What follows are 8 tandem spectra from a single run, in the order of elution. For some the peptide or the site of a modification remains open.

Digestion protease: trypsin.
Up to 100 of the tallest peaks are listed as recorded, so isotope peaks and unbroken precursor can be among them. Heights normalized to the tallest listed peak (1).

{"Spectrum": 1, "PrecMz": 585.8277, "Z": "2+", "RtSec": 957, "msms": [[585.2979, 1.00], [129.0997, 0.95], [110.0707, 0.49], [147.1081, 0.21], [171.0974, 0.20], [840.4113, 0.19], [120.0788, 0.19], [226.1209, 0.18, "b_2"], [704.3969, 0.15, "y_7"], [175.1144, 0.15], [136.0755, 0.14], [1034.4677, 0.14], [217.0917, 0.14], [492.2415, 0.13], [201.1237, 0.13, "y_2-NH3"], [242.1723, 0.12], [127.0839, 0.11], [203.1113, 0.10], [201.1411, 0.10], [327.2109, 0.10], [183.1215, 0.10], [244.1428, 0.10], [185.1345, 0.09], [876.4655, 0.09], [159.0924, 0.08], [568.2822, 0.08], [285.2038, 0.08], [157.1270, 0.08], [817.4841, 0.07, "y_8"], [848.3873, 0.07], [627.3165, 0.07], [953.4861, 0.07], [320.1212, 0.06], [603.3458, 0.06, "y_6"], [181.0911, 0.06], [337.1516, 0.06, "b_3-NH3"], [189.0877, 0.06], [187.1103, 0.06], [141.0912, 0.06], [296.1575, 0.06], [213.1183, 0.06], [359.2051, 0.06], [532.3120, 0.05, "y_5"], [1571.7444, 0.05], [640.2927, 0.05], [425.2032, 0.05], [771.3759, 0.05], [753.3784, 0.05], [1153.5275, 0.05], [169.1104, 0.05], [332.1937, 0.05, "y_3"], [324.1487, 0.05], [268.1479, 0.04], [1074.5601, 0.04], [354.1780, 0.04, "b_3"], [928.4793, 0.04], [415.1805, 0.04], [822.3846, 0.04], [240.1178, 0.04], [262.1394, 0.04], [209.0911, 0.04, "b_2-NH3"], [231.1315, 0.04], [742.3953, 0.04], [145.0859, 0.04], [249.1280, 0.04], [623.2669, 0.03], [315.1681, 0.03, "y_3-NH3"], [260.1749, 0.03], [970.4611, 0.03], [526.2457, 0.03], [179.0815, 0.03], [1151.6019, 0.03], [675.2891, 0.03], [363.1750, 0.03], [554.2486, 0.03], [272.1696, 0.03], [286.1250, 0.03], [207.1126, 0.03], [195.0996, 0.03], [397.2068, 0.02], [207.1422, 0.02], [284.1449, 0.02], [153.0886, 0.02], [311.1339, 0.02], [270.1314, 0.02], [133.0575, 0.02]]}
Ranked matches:
1) [Delta:H(2)C(2)]-QAQLTASINAK - tentative

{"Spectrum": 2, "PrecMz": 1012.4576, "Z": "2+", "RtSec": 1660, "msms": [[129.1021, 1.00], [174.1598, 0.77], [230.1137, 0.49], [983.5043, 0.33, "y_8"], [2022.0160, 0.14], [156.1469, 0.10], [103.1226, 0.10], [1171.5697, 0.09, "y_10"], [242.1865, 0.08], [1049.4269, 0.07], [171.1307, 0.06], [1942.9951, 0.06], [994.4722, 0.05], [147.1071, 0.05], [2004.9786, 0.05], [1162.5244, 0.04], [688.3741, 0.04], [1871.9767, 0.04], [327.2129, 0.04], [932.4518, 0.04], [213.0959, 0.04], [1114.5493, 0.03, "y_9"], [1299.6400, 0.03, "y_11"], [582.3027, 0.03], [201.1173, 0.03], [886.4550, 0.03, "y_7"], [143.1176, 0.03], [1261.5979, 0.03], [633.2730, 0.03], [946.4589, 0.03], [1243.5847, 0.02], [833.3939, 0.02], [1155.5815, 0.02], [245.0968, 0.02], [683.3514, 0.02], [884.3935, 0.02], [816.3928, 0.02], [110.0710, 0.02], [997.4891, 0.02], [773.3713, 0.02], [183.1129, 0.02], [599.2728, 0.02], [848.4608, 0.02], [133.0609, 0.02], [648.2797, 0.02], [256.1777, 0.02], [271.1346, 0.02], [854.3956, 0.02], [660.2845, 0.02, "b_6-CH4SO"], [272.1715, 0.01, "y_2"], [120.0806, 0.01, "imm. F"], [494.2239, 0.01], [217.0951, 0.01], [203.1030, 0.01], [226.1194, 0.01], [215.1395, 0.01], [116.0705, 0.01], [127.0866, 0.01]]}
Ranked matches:
1) MNAPM[Oxidation]YQGMPPQNQFPR via the M+1 peak - tentative
2) M[Oxidation]NAPMYQGMPPQNQFPR via the M+1 peak - speculative

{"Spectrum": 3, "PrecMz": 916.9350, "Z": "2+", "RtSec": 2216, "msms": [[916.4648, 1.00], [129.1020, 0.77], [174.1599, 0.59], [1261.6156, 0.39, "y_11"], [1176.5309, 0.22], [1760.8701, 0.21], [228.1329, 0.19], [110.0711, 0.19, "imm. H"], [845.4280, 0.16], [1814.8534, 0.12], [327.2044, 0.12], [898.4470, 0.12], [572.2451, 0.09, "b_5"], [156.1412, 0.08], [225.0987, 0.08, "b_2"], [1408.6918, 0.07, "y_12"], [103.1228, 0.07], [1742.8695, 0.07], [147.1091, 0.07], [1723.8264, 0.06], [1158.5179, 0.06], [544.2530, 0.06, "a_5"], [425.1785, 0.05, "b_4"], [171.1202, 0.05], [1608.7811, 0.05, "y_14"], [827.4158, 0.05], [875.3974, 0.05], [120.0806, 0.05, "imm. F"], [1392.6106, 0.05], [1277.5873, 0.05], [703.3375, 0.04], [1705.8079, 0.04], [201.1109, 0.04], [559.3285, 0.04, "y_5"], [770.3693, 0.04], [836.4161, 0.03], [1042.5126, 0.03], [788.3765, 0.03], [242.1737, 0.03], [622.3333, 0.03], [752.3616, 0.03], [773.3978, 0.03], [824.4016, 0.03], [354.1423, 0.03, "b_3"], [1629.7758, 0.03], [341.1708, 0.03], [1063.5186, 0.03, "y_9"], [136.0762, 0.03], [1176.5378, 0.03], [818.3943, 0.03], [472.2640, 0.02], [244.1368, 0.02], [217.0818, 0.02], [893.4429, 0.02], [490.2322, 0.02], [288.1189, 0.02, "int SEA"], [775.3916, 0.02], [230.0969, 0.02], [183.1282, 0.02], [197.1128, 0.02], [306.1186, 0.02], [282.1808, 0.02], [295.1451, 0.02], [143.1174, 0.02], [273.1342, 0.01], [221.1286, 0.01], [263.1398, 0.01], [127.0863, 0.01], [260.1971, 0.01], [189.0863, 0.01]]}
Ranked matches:
1) HSEAFPTNFQDLEAAR - fair

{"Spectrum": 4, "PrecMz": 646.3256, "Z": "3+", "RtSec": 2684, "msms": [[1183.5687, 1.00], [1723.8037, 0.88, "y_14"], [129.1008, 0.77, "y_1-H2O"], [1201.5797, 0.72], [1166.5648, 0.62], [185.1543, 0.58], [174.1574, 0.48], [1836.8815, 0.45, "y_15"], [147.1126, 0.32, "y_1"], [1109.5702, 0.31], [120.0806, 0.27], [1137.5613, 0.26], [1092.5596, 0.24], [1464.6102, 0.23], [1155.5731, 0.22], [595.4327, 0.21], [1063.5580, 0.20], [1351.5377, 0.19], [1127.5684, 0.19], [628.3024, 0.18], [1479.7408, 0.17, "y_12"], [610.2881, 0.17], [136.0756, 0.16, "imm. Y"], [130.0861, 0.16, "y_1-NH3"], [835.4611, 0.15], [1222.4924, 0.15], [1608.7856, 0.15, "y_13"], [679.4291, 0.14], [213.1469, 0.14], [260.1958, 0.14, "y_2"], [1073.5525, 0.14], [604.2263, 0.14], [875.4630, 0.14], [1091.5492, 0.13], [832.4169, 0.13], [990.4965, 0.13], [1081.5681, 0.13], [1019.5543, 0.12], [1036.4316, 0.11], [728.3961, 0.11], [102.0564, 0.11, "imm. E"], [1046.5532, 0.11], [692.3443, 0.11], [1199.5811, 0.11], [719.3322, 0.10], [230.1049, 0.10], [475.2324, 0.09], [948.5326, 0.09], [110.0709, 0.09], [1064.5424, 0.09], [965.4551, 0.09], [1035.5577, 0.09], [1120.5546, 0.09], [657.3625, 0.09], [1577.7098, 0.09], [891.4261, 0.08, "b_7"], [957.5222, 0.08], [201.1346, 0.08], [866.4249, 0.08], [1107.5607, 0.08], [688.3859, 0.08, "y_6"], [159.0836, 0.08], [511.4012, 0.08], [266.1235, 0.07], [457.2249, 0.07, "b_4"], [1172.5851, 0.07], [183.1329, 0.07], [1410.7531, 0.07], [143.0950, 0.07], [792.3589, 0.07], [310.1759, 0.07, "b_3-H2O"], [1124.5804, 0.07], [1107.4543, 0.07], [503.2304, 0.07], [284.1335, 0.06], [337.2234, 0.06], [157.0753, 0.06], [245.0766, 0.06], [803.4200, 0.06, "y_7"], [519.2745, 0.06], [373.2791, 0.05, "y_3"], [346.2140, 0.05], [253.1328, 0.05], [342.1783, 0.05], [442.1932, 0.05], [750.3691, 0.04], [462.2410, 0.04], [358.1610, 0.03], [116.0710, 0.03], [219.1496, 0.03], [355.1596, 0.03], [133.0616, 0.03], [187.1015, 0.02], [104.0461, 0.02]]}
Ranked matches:
1) VLDEYRDIEDADELIK via the M+1 peak - firm
Chemical formula: C84H134N20O32; Explained intensity: 25%; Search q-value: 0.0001

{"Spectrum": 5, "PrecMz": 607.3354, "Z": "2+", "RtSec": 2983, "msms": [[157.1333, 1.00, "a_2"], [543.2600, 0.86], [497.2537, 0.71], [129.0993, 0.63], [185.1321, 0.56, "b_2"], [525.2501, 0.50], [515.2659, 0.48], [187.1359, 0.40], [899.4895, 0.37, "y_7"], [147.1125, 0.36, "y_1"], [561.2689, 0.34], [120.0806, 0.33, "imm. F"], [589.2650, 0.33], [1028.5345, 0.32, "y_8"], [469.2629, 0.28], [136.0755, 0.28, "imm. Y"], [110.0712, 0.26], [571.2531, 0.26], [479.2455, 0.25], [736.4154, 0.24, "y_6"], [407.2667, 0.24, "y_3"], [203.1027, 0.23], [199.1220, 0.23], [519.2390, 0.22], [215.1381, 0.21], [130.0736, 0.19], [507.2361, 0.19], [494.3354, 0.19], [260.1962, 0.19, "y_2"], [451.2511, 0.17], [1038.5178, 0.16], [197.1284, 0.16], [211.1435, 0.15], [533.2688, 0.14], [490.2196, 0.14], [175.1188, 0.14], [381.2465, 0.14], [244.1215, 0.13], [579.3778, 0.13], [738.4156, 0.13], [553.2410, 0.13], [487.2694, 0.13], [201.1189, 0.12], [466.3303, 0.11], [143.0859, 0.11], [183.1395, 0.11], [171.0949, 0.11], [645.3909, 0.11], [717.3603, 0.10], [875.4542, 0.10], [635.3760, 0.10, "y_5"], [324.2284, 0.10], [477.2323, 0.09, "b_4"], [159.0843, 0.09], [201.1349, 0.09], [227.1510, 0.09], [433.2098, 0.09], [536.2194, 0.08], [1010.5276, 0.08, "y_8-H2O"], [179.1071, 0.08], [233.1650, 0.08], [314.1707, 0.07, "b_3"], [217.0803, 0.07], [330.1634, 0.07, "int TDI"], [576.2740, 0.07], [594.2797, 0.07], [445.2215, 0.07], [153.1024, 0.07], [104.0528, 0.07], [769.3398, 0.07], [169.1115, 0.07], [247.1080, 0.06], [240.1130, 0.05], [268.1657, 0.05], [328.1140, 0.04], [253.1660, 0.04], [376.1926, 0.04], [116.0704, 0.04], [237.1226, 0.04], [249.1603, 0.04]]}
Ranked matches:
1) ALEYTDIFIK via the M+1 peak - good
Chemical formula: C58H89N11O17; Explained intensity: 28%; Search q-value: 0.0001

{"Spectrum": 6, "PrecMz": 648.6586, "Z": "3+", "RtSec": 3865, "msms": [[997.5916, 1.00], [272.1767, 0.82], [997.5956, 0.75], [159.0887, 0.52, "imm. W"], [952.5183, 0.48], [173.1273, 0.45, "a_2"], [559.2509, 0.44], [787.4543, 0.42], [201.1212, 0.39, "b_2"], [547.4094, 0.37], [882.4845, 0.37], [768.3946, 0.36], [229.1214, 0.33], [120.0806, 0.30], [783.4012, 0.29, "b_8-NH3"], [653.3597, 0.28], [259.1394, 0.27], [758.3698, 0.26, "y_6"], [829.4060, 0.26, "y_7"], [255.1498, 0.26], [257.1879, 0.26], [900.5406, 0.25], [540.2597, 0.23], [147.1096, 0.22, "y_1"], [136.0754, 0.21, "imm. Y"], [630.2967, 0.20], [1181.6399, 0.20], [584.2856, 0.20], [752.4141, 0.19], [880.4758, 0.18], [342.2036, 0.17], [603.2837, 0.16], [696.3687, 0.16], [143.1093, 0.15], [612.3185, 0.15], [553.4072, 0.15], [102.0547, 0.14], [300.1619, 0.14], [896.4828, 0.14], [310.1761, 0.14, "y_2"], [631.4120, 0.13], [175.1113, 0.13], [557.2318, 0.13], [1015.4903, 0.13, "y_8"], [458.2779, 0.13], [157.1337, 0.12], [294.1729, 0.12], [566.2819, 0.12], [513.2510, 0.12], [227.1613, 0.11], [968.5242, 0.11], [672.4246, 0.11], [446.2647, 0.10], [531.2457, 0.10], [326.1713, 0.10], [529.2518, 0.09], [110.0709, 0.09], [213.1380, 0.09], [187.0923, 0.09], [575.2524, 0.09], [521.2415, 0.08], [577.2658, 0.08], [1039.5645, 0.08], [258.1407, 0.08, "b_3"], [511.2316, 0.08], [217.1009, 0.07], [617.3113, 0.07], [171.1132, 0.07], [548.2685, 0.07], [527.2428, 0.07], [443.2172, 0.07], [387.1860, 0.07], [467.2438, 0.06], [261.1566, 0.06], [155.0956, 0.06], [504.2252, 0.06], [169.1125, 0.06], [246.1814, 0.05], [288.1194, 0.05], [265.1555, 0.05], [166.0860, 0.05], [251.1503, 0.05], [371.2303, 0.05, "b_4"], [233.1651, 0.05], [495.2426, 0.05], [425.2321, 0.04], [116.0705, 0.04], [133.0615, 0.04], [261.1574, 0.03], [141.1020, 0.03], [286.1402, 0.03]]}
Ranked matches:
1) SLGIDTVNQWAGYLDYK via the M+1 peak - fair

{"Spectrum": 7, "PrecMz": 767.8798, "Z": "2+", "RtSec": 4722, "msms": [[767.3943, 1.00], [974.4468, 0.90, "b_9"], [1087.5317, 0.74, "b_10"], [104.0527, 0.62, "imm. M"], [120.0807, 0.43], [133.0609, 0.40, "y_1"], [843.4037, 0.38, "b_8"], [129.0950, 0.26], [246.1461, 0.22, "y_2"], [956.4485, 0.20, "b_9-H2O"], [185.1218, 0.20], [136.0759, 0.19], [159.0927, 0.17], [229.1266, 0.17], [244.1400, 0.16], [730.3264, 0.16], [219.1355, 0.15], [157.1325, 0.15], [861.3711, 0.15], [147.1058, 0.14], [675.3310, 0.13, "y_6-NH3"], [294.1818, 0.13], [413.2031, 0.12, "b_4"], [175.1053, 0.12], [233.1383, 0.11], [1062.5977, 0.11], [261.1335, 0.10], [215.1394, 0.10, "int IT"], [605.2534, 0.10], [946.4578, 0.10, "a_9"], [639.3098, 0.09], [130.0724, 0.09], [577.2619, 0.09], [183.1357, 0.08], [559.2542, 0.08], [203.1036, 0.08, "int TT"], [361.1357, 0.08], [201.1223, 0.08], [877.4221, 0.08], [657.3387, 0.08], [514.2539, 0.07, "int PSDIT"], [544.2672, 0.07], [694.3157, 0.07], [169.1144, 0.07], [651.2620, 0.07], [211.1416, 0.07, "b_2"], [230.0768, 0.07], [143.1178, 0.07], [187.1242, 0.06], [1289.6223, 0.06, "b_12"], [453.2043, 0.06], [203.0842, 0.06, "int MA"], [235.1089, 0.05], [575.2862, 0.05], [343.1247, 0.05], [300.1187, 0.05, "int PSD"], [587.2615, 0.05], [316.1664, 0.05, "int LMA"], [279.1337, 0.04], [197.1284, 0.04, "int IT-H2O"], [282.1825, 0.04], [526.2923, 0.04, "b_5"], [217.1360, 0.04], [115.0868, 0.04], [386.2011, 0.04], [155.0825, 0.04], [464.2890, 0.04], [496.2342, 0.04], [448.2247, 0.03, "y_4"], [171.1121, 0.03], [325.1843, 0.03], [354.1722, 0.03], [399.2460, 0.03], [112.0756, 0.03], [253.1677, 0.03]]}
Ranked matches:
1) LPSDITTDMLMAIN - firm
Chemical formula: C65H111N15O23S2; Explained intensity: 43%; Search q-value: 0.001; Peptide ends: one end was not made by the enzyme

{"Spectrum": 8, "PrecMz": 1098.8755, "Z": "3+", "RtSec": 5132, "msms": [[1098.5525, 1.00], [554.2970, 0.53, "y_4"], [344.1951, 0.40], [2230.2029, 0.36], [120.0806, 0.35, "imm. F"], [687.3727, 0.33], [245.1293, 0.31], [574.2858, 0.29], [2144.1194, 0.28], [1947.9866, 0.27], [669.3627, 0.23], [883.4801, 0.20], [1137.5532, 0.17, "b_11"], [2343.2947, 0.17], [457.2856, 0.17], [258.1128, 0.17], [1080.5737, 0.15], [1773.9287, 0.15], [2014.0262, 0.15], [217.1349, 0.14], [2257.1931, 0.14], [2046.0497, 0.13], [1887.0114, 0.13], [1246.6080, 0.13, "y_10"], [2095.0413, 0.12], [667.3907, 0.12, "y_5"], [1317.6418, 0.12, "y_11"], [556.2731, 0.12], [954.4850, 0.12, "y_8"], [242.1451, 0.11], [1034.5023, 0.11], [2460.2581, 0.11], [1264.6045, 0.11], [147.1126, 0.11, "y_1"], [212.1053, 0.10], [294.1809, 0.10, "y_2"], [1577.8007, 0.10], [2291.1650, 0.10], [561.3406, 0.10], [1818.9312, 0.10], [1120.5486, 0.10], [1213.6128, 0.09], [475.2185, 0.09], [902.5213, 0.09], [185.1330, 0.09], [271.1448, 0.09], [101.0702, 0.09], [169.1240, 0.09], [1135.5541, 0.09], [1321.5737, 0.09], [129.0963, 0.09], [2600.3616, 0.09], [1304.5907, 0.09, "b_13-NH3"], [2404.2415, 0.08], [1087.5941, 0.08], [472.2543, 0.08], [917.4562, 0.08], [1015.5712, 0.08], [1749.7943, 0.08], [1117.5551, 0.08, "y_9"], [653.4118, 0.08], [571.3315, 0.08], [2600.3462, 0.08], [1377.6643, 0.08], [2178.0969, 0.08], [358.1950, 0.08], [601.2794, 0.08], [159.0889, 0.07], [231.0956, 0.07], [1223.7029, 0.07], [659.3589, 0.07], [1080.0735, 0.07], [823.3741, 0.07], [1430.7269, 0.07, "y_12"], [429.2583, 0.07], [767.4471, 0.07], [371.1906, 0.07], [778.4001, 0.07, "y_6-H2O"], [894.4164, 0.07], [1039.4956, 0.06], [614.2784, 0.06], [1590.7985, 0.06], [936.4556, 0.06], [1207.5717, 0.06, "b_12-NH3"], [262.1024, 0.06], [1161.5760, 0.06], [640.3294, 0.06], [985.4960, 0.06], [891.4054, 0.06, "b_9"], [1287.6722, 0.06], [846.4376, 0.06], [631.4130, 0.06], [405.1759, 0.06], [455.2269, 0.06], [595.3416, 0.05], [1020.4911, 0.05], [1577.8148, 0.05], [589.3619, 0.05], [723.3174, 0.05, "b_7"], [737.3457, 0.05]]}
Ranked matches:
1) NM[Oxidation]IYGAGPAFVSPGDSVAIIAEYASEIPYFK via the M+1 peak - good
Chemical formula: C153H225N33O46S; Explained intensity: 18%; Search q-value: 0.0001